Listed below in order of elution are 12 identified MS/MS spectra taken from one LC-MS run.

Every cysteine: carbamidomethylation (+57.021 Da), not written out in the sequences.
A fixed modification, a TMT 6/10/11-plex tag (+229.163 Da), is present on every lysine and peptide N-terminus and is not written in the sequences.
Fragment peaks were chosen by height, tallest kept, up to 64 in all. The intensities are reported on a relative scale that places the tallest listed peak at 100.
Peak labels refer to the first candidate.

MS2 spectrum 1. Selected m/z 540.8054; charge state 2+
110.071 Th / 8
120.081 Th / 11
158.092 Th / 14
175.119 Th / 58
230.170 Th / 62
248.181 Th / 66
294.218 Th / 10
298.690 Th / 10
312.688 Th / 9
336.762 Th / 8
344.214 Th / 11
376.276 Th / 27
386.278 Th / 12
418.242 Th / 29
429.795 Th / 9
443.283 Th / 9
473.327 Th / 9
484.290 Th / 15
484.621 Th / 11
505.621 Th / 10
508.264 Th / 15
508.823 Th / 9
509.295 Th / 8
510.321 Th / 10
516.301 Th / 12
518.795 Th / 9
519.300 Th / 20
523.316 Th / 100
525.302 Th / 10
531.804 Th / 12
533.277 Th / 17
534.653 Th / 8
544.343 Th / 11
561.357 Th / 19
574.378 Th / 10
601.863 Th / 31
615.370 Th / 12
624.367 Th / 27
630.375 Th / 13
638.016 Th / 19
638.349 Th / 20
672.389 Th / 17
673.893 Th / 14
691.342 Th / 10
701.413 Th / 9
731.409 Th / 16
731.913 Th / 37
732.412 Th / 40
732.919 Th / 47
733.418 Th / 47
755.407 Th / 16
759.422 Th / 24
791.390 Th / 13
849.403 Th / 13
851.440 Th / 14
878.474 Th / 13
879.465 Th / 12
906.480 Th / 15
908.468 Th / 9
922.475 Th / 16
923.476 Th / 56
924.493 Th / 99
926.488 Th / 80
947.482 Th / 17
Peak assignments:
mz,ion
175.119,y1
516.301,b3
615.370,b4
672.389,b5
759.422,b6
906.480,b7
158.092,y1-NH3
531.804,precursor-H2O++
120.081,imm. F
230.170,whole tag
Peptide: GQTVGSFR (confidence 90%)

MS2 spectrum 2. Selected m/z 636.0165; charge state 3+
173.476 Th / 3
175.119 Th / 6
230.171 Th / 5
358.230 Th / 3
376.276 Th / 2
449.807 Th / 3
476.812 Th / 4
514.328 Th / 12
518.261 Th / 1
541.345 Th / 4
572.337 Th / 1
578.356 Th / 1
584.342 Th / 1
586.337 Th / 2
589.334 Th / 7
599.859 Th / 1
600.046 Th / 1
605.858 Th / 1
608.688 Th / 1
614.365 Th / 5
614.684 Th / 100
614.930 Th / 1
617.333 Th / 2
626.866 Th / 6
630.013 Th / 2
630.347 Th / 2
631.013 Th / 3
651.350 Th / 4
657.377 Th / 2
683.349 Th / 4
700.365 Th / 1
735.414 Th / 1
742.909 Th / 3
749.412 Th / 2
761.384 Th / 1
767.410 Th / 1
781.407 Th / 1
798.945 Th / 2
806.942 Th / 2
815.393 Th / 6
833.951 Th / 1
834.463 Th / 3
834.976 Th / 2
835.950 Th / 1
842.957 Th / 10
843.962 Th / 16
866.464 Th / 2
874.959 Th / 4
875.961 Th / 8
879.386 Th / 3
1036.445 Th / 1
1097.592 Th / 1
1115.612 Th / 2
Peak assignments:
mz,ion
175.119,y1
541.345,y5
449.807,y6++
514.328,y7++
358.230,b1
518.261,b2
617.333,b3
879.386,b5
683.349,b7++
781.407,b9++
866.464,b11++
700.365,b4-CH4SO
815.393,b5-CH4SO
589.334,a3
614.684,precursor-CH4SO+++
630.013,precursor-H2O+++
630.347,precursor-NH3+++
230.171,whole tag
Peptide: QCVM(ox)DEKPVVAR (confidence 99%)

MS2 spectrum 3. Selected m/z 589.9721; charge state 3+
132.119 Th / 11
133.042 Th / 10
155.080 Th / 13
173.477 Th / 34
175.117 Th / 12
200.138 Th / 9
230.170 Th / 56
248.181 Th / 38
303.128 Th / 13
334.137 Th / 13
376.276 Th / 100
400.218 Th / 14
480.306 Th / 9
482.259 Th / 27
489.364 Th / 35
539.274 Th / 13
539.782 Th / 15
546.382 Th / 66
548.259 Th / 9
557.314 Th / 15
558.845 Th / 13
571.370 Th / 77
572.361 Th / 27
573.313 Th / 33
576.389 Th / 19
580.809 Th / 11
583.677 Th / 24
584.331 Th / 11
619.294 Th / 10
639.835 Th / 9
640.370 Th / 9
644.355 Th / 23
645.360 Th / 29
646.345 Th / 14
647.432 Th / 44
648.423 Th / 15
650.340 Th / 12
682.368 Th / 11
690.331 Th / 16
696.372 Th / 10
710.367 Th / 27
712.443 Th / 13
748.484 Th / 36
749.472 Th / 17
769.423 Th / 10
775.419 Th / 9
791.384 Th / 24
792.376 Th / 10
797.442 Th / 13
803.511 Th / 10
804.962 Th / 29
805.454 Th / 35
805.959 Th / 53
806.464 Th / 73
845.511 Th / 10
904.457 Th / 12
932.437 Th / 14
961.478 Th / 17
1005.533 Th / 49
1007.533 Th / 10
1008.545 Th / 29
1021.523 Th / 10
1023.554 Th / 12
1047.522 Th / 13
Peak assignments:
mz,ion
175.117,y1
548.259,y5
619.294,y6
690.331,y7
791.384,y8
904.457,y9
961.478,y10
573.313,b3
710.367,b4
539.782,b8++
646.345,b11++
682.368,a4
133.042,imm. C(cam)
230.170,whole tag
Peptide: LDDHPGLTAAAAACR (confidence 90%)

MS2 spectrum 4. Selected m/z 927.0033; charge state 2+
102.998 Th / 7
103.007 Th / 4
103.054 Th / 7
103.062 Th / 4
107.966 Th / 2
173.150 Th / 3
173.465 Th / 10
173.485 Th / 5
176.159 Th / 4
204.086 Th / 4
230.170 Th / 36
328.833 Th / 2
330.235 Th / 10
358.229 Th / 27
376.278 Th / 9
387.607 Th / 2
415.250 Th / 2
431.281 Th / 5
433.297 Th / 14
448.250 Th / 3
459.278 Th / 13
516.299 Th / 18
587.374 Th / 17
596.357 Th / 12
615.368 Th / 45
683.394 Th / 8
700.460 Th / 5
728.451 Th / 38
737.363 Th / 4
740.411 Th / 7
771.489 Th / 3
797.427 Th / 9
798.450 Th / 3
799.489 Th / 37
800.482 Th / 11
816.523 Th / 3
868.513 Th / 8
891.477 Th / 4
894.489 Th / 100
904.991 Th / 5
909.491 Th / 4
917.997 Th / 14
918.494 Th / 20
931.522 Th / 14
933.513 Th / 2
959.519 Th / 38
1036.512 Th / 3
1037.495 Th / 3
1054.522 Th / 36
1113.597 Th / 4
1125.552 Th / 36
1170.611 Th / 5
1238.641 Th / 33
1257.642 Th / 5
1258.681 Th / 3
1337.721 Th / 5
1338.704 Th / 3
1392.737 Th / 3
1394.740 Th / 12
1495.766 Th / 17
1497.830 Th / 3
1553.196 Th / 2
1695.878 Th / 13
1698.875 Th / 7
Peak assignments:
mz,ion
376.278,y1
433.297,y2
596.357,y3
683.394,y4
740.411,y5
797.427,y6
894.489,y7
1054.522,y8
1125.552,y9
1238.641,y10
1337.721,y11
1394.740,y12
1495.766,y13
358.229,b1
459.278,b2
516.299,b3
615.368,b4
728.451,b5
799.489,b6
959.519,b7
1113.597,b9
1170.611,b10
1257.642,b11
1036.512,y8-H2O
1037.495,y8-NH3
330.235,a1
431.281,a2
587.374,a4
700.460,a5
771.489,a6
931.522,a7
917.997,precursor-H2O++
918.494,precursor-NH3++
230.170,whole tag
Peptide: QTGVLACPGGSYGK (confidence 99%)

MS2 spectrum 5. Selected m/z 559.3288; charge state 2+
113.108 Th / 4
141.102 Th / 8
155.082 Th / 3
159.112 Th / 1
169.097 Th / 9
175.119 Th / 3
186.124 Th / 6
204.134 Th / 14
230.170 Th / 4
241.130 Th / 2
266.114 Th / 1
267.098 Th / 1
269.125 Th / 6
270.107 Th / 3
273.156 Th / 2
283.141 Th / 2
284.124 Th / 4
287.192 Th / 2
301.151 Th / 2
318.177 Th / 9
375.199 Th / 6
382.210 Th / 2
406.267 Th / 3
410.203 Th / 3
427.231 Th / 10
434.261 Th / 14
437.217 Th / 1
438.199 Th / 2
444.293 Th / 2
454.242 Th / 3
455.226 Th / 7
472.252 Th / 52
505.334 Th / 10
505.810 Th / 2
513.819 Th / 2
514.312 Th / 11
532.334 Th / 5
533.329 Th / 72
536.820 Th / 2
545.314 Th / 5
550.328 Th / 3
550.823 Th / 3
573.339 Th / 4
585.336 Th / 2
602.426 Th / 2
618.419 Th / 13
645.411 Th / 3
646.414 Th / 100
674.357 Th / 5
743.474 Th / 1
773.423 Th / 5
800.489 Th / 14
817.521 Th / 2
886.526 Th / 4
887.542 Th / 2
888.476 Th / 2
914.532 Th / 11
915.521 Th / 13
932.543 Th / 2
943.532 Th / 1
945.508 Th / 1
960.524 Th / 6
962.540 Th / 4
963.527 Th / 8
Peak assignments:
mz,ion
175.119,y1
444.293,y4
573.339,y5
545.314,b3
674.357,b4
773.423,b5
943.532,b7
550.328,precursor-H2O++
230.170,whole tag
Peptide: SLDEVIGR (confidence 90%)

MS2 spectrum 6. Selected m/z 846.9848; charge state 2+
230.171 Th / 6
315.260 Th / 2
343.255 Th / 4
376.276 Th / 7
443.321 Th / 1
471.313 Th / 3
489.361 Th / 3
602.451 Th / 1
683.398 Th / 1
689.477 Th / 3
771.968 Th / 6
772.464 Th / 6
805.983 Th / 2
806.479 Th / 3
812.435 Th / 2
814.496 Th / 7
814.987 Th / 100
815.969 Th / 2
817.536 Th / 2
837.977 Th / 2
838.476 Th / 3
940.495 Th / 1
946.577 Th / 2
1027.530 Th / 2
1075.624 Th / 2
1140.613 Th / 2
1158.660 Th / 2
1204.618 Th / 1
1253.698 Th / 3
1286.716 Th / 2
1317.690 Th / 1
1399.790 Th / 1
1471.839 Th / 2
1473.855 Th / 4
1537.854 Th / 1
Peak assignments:
mz,ion
376.276,y1
489.361,y2
602.451,y3
689.477,y4
817.536,y5
946.577,y6
1075.624,y7
343.255,b1
471.313,b2
1204.618,b8
1317.690,b9
1158.660,y8-CH4SO
1286.716,y9-CH4SO
683.398,b4-CH4SO
812.435,b5-CH4SO
940.495,b6-CH4SO
1027.530,b7-CH4SO
1140.613,b8-CH4SO
1253.698,b9-CH4SO
315.260,a1
443.321,a2
814.987,precursor-CH4SO++
837.977,precursor-H2O++
838.476,precursor-NH3++
230.171,whole tag
Peptide: LQM(ox)EEQSLIK (confidence 99%)

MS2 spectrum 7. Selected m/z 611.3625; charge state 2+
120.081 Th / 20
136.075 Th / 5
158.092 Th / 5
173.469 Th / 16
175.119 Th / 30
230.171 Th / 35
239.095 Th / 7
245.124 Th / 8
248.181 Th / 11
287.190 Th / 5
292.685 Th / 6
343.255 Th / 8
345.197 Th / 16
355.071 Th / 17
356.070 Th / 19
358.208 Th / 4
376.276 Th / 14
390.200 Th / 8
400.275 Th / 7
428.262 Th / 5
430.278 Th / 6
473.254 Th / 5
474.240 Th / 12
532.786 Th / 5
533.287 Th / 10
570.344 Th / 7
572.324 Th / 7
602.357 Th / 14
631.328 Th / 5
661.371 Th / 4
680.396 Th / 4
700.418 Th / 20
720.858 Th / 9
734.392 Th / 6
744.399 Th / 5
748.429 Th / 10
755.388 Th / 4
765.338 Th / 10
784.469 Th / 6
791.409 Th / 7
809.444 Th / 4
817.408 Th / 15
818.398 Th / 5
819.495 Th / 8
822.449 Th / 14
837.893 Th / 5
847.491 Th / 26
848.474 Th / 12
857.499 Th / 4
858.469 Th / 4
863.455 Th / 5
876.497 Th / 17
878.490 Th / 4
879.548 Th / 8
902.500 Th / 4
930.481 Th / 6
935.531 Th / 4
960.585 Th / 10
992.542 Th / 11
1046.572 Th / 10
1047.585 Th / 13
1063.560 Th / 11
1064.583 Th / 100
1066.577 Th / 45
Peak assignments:
mz,ion
175.119,y1
822.449,y8
935.531,y9
287.190,b1
400.275,b2
700.418,b6
847.491,b7
960.585,b8
1047.585,b9
158.092,y1-NH3
245.124,y2-NH3
358.208,y3-NH3
661.371,y6-NH3
819.495,a7
602.357,precursor-H2O++
120.081,imm. F
230.171,whole tag
Peptide: GIGSVGFLSR (confidence 99%)

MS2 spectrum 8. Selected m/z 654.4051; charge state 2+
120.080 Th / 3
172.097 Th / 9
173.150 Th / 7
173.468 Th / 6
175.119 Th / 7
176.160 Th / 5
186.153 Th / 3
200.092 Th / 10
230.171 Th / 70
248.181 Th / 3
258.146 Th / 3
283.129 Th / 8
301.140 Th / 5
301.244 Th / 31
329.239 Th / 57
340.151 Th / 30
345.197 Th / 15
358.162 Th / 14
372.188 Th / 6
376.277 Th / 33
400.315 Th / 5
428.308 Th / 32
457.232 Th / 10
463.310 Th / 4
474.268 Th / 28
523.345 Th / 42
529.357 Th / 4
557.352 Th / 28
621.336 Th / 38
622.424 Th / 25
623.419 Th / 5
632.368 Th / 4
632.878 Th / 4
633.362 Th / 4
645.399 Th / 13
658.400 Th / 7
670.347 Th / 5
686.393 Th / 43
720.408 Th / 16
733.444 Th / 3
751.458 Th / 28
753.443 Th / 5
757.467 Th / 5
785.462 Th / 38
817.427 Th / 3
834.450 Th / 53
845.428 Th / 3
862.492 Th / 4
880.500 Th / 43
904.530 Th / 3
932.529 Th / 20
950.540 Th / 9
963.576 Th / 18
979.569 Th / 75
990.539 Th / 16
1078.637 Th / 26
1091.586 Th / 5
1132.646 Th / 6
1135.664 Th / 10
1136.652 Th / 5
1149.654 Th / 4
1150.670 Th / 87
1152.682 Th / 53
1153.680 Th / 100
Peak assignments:
mz,ion
376.277,y1
523.345,y2
751.458,y4
880.500,y5
979.569,y6
329.239,b1
428.308,b2
557.352,b3
686.393,b4
785.462,b5
932.529,b6
733.444,y4-H2O
862.492,y5-H2O
301.244,a1
400.315,a2
529.357,a3
658.400,a4
757.467,a5
904.530,a6
645.399,precursor-H2O++
340.151,int. VEE-H2O
358.162,int. VEE
457.232,int. VEEV
120.080,imm. F
230.171,whole tag
Peptide: VVEEVFK (confidence 99%)

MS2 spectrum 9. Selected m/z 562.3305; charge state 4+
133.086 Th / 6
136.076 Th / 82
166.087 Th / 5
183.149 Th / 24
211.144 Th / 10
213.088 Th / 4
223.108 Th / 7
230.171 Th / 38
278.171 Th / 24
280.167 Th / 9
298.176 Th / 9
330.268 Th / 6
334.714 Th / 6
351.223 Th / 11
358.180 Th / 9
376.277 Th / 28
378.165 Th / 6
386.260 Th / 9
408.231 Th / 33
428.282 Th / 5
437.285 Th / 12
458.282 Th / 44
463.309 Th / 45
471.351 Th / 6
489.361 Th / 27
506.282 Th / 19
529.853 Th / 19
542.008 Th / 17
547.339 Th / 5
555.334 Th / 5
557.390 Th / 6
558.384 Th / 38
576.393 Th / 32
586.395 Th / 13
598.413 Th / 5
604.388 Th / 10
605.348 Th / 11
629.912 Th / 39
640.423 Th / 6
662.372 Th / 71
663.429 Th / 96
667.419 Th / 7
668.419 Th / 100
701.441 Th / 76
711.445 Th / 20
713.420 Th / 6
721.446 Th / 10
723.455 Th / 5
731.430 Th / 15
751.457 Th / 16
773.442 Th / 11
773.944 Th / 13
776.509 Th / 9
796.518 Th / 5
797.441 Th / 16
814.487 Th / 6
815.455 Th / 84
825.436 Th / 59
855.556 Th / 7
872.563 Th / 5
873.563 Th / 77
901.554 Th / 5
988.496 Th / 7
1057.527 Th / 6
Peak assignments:
mz,ion
376.277,y1
489.361,y2
604.388,y3
701.441,y4
351.223,y4++
529.853,y5++
586.395,y6++
629.912,y7++
711.445,y8++
506.282,b2
605.348,b3
662.372,b4
825.436,b5
988.496,b6
773.442,b9++
471.351,y2-H2O
1057.527,b7-H2O
797.441,a5
558.384,int. SLK
721.446,int. YSLK
136.076,imm. Y
230.171,whole tag
773.944,b9++ iso1
Peptide: FEVGYYSLKPDIK (confidence 99%)

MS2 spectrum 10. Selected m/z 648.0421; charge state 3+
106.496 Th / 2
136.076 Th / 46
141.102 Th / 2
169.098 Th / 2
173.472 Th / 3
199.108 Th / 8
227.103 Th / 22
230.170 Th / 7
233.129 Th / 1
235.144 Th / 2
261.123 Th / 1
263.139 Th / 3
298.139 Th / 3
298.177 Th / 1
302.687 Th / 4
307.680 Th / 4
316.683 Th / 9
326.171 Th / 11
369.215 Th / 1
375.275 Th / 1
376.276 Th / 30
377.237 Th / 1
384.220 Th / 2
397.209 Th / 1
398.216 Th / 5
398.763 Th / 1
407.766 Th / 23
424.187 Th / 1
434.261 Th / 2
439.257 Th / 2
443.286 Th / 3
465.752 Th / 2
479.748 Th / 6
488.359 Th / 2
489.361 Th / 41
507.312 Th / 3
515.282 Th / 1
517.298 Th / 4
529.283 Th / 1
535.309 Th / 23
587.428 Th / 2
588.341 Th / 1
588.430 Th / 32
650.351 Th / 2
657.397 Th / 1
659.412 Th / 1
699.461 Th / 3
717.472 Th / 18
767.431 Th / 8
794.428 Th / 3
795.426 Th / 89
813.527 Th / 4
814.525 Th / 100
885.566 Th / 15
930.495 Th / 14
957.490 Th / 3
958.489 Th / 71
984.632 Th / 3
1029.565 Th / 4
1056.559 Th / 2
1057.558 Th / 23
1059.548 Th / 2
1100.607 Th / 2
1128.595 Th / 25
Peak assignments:
mz,ion
376.276,y1
489.361,y2
588.430,y3
717.472,y4
814.525,y5
407.766,y5++
885.566,y6
443.286,y6++
984.632,y7
377.237,b1
434.261,b2
535.309,b3
795.426,b5
958.489,b6
1057.558,b7
1128.595,b8
699.461,y4-H2O
398.763,y5-H2O++
517.298,b3-H2O
507.312,a3
767.431,a5
930.495,a6
1029.565,a7
1100.607,a8
141.102,int. AP-CO
169.098,int. AP
199.108,int. TP
227.103,int. PE
233.129,int. PY-CO
235.144,int. YV-CO
261.123,int. PY
263.139,int. YV
298.139,int. APE
326.171,int. PEV
397.209,int. VAPE
424.187,int. PYY
439.257,int. PEVL
136.076,imm. Y
230.170,whole tag
Peptide: FGTPYYVAPEVLK (confidence 99%)

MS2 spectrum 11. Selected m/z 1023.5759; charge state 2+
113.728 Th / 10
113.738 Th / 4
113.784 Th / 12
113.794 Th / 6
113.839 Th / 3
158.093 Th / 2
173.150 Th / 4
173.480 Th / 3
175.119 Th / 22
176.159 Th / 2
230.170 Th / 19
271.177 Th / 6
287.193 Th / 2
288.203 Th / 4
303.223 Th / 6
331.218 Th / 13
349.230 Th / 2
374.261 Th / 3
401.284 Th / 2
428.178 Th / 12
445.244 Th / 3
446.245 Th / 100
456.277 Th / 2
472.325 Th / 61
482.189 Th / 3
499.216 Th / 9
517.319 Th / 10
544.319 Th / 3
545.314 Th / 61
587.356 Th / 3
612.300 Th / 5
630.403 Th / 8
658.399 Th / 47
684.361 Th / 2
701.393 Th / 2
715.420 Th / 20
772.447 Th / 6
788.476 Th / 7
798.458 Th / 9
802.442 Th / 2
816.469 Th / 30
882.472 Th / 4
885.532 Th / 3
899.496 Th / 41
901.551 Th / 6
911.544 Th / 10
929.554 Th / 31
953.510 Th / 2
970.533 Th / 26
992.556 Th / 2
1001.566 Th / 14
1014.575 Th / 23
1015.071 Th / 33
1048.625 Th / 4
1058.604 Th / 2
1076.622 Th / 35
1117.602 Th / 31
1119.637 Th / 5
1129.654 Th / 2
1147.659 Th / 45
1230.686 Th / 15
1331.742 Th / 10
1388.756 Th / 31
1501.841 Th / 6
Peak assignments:
mz,ion
175.119,y1
288.203,y2
401.284,y3
472.325,y4
587.356,y5
701.393,y6
802.442,y7
899.496,y8
970.533,y9
1117.602,y10
1230.686,y11
1331.742,y12
1388.756,y13
1501.841,y14
331.218,b1
446.245,b2
545.314,b3
658.399,b4
715.420,b5
816.469,b6
929.554,b7
1076.622,b8
1147.659,b9
158.093,y1-NH3
271.177,y2-NH3
882.472,y8-NH3
953.510,y9-NH3
798.458,b6-H2O
911.544,b7-H2O
1058.604,b8-H2O
1129.654,b9-H2O
303.223,a1
517.319,a3
630.403,a4
788.476,a6
1048.625,a8
1014.575,precursor-H2O++
1015.071,precursor-NH3++
428.178,int. PTND
499.216,int. PTNDA
612.300,int. PTNDAI
230.170,whole tag
Peptide: TDVIGTLFAPTNDAIIR (confidence 99%)

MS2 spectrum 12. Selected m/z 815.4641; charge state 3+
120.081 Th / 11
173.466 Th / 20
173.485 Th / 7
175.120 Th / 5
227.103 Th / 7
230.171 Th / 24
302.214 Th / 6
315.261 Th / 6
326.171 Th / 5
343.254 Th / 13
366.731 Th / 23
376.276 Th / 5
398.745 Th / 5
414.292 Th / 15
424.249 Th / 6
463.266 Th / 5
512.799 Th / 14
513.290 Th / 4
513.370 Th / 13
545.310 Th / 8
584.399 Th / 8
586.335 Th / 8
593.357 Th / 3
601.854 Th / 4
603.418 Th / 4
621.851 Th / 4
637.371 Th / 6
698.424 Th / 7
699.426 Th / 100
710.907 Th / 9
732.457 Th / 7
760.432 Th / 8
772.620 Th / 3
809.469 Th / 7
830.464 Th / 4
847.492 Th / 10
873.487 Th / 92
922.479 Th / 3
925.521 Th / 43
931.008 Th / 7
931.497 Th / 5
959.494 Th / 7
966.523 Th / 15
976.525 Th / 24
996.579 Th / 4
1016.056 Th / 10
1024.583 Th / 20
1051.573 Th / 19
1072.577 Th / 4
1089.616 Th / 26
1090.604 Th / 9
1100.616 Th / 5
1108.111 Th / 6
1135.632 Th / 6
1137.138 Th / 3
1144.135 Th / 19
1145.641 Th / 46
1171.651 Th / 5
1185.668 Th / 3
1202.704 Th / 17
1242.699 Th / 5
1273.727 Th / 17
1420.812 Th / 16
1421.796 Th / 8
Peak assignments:
mz,ion
175.120,y1
603.418,y3
302.214,y3++
732.457,y4
366.731,y4++
847.492,y5
424.249,y5++
976.525,y6
1089.616,y7
545.310,y7++
1202.704,y8
601.854,y8++
1273.727,y9
637.371,y9++
1420.812,y10
710.907,y10++
760.432,y11++
873.487,y13++
931.008,y14++
966.523,y15++
1016.056,y16++
1051.573,y17++
343.254,b1
414.292,b2
513.370,b3
584.399,b4
699.426,b5
925.521,b7
1024.583,b8
1171.651,b9
1242.699,b10
1135.632,b17++
830.464,y5-NH3
959.494,y6-NH3
1072.577,y7-NH3
1185.668,y8-NH3
922.479,y14-NH3++
315.261,a1
809.469,precursor-H2O+++
227.103,int. PE
326.171,int. PEV
120.081,imm. F
230.171,whole tag
Peptide: LAVADPEVFALIEDEKAR (confidence 99%)

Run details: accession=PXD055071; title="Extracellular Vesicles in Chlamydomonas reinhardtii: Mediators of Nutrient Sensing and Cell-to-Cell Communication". Sample from Chlamydomonas reinhardtii. The sample: material: extracellular vesicles from culture medium. Digestion enzyme: trypsin. MS2 spectra: HCD, acquired on Orbitrap Fusion.